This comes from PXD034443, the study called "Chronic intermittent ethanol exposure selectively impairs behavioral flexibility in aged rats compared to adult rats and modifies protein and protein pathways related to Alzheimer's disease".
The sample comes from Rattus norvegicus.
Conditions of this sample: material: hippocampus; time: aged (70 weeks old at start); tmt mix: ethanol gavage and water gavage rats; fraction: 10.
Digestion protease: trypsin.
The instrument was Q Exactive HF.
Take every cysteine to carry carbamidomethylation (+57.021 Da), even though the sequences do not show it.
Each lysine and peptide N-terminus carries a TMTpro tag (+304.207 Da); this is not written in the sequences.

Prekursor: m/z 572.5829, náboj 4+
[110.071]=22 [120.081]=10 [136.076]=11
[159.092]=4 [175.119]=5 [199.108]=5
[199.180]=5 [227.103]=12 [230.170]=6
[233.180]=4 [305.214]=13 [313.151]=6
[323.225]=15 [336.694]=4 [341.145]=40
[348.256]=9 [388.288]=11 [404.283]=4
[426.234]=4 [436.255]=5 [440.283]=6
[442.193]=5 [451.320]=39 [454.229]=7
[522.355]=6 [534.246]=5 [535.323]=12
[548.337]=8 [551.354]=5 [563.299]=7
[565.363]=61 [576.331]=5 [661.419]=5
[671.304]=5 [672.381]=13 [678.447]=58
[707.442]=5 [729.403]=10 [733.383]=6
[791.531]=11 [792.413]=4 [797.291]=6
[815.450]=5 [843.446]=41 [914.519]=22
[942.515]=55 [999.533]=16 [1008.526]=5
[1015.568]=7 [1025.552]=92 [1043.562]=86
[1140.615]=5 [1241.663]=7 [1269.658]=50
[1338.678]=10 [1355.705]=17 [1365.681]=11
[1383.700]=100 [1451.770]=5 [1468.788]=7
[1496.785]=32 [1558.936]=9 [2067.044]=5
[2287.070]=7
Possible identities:
- MVHGNVTPENIILNK	almost certain
Calculated monoisotopic mass: 2286.3015 Da; Share of listed intensity explained: 80%; Bond coverage: 14 of 14; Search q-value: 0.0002
Fragment matches:
110.071 Imm-H
199.108 TP internal
227.103 PE internal
305.214 whole tag
336.694 b3^2
341.145 PEN internal
436.255 b1
442.193 TPEN internal
451.320 y1
454.229 PENI internal
535.323 b2
548.337 y2-NH3
565.363 y2
661.419 y3-NH3
672.381 b3
678.447 y3
729.403 b4
791.531 y4
815.450 a5
843.446 b5
914.519 a6
942.515 b6
1015.568 a7
1025.552 b7-H2O
1043.562 b7
1140.615 b8
1241.663 a9
1269.658 b9
1355.705 a10
1365.681 b10-H2O
1383.700 b10
1468.788 a11
1496.785 b11